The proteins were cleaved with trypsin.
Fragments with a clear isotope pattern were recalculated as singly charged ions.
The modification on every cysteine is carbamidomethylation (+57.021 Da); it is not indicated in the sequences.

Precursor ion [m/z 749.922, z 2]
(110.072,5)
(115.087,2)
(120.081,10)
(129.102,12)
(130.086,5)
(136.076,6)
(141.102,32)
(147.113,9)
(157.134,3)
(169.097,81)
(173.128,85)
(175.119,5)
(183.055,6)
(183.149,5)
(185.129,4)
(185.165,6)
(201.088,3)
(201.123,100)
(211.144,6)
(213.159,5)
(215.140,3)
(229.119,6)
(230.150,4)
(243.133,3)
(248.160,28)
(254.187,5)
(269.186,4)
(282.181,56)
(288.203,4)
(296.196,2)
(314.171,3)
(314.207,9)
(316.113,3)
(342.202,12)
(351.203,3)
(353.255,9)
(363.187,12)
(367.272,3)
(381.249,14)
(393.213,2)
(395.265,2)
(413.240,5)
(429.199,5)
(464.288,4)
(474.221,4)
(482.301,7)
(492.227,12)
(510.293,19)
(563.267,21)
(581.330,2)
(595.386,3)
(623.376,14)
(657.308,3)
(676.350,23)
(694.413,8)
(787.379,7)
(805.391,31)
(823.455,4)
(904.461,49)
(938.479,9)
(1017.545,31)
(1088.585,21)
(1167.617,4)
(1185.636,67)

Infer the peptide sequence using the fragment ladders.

The precursor's neutral mass is 1497.829 Da, given m/z 749.922 and charge 2+.

From the C-terminus, the y series, with water plus one proton (19.018) as its origin:
y1 147.113: +128.095 = K
y2 248.160: +101.047 = T
y3 363.187: +115.027 = D
y4 492.227: +129.040 = E
y5 563.267: +71.040 = A
y6 676.350: +113.083 = L/I
y7 805.391: +129.041 = E
y8 904.461: +99.070 = V
y9 1017.545: +113.084 = L/I
y10 1088.585: +71.040 = A
y11 1185.636: +97.051 = P
Taking the last y ion from MH+ leaves 313.20 = a gap, not read here

Here is the b series, read from the N-terminus and starting from a proton (1.007):
b2 201.123: +200.116 = a gap, perhaps L/I + S, or T + V
b3 314.207: +113.084 = L/I
b5 482.301: +168.094 = a gap, perhaps A + P
b6 595.386: +113.085 = L/I

Partial sequence: (200.116 Da)LPALVELAEDTK. L = Leu or Ile.

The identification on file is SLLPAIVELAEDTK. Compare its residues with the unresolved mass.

200.116: SL, 200.116 by calculation
Whole peptide: calculated 1497.829 Da, measured 1497.829.

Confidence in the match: very strong
Marked peaks: 129.102 y1-H2O, 130.086 y1-NH3, 141.102 int PA-CO, 147.113 y1, 157.134 int AI-CO, 169.097 int PA, 173.128 a2, 183.149 int LP-CO, 185.129 int AI, 185.165 int IV-CO, 201.088 int AE, 201.123 b2, 211.144 int LP, 213.159 int IV, 215.140 int EL-CO, 229.119 int VE, 230.150 y2-H2O, 243.133 int EL, 248.160 y2, 282.181 int LPA, 296.196 b3-H2O, 314.171 int ELA, 314.207 b3, 316.113 int AED, 342.202 int IVE, 363.187 y3, 381.249 int PAIV, 395.265 int LLPA, 413.240 int AIVE, 429.199 int LAED, 464.288 b5-H2O, 474.221 y4-H2O, 482.301 b5, 492.227 y4, 510.293 int PAIVE, 563.267 y5, 595.386 b6, 623.376 int PAIVEL, 676.350 y6, 787.379 y7-H2O, 805.391 y7, 904.461 y8, 1017.545 y9, 1088.585 y10, 1167.617 y11-H2O, 1185.636 y11